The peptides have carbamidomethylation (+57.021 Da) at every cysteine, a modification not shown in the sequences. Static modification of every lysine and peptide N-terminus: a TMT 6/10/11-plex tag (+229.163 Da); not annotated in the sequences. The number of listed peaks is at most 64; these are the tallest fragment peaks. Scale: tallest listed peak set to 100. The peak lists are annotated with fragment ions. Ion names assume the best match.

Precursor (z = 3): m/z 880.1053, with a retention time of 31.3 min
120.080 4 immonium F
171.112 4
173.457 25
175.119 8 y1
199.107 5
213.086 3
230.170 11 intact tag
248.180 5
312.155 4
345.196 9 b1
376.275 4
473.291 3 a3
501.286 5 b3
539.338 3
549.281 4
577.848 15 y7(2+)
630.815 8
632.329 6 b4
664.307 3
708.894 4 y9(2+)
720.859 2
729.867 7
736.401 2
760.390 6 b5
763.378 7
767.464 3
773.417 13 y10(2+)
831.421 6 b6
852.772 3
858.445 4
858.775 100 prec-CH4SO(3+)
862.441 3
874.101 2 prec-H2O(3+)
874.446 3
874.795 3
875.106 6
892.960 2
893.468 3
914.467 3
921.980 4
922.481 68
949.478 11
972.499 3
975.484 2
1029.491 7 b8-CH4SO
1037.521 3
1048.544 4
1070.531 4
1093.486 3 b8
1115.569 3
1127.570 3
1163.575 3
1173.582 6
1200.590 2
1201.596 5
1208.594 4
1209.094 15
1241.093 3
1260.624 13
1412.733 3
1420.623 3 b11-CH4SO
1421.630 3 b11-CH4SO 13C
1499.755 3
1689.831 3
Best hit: DGVMQAM(ox)DEFDKSQFLFR, 0.99
Modified residues: oxidation on M7 | Molecular formula: C111[13C]8H182N26[15N]2O35S2 | Theoretical neutral mass: 2637.2973 Da | Precursor error: -1.2 ppm | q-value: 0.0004 | Protein's organism: Homo sapiens | Order not fixed by the main ion series: G2-V3, M7-D8, F10-D11, K12-F17

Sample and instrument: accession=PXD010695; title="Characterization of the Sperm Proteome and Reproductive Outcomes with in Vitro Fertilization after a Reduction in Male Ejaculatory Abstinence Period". The sample derives from Homo sapiens. Sample conditions: material: sperm from semen; clinical group: normal. The proteins were cleaved with trypsin. Mass spectrometer: Orbitrap Fusion. Fragmentation method: HCD.